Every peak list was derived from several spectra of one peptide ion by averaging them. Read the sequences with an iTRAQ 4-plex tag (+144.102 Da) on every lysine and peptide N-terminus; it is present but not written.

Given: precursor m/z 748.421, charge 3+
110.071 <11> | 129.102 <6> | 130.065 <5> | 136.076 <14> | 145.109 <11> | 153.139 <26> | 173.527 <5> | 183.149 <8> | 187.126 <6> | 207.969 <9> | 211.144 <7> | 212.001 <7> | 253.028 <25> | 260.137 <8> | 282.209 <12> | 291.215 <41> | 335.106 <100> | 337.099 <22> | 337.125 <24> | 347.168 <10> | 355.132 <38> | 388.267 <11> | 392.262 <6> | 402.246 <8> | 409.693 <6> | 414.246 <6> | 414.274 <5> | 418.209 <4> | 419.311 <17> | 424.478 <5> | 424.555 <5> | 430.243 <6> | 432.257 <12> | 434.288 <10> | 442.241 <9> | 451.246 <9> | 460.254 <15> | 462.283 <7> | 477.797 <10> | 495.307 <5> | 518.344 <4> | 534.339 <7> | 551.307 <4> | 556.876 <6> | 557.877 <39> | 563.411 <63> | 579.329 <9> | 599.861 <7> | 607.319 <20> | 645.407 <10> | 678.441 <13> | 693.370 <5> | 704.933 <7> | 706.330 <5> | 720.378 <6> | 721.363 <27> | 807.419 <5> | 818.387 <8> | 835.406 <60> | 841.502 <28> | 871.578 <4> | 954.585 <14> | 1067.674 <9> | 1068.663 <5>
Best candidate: DSLFNNPLMILYDKK
Reliability: firm
Modifications: only the fixed ones; Formula: C95[13C]9H167N22[15N]3O27S; Calculated monoisotopic mass: 2242.2397 Da; Share of listed intensity explained: 48%; Backbone bonds with an ion: 13 of 14; Order not shown by the fragments: P7-L8
Peaks accounted for:
136.076  imm Y
145.109  tag ion
183.149  int(PL-28)
211.144  int(PL)
260.137  b1
282.209  y2^2
291.215  y1
347.168  b2
432.257  a3
442.241  b3-18
460.254  b3
477.797  y5^2
534.339  y6^2
563.411  y2
579.329  a4
599.861  y7^2
607.319  b4
678.441  y3
693.370  a5
704.933  y9^2
721.363  b5
807.419  a6
818.387  b6-17
835.406  b6
841.502  y4
954.585  y5
1067.674  y6
1068.663  y6 isotope

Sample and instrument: The specimen is from Plasmodium falciparum. Fragmentation technique: HCD.